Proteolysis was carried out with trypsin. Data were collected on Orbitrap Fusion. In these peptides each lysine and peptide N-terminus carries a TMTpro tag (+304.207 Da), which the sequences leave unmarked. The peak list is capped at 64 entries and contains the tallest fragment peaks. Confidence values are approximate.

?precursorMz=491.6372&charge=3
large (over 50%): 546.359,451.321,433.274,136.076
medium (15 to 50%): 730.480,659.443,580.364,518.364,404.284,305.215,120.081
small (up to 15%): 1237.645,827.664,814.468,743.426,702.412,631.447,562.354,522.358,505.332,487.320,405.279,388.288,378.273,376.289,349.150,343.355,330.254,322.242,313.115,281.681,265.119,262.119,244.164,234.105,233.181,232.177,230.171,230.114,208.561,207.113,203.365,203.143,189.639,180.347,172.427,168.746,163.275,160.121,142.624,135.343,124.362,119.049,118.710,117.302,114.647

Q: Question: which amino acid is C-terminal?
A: Lysine [K].

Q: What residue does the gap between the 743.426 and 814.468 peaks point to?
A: With a residue mass of 71.037, alanine (A) matches the gap of 71.042.

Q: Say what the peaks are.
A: b1 433.274; b2 546.359; immonium Y 136.076; y1 451.321; b3 659.443; y2 580.364; whole tag 305.215; b4 730.480; a2 518.364; y3 743.426; a1 405.279; y2-H2O 562.354; a3 631.447; y2-H2O(2+) 281.681; y4 814.468

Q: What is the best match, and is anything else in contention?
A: QLLAYEK
Estimated confidence: 99%

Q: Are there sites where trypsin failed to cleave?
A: No missed cleavages.

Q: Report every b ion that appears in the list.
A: b1, b2, b3 and b4.

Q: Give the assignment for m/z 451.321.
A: You are looking at y1 at m/z 451.321, which corresponds to the last residue (K), charge 1+.

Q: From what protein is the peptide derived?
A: DCC-interacting protein 13-beta (Appl2, Q8K3G9), residues 64 to 70.